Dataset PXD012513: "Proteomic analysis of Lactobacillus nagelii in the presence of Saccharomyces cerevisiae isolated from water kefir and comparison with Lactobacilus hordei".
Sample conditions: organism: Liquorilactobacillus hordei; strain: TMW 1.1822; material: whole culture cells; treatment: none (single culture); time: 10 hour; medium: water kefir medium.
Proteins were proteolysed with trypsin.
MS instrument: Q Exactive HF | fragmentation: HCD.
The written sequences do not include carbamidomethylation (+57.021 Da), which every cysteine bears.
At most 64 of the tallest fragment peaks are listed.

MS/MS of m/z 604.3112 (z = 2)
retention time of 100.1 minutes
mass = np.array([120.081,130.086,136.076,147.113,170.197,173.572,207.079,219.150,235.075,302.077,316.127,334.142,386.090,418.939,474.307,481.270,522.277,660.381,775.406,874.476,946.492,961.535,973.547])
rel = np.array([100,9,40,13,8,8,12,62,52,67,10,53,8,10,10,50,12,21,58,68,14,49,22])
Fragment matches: 207.079 a2, 235.075 b2, 316.127 b3-H2O, 334.142 b3, 474.307 y4, 522.277 y9-NH3++, 660.381 y5, 775.406 y6, 874.476 y7, 973.547 y8
ID: M(ox)SVVDWVLSR
Conf.: 99%
Error: +1.0 ppm
Share of listed intensity explained: 42%
Bonds covered: 5 of 9
From protein: Peptidyl-tRNA hydrolase (pth, A0A3S6QMI0)
Organism: Liquorilactobacillus hordei
Precursor neutral mass: 1206.608 Da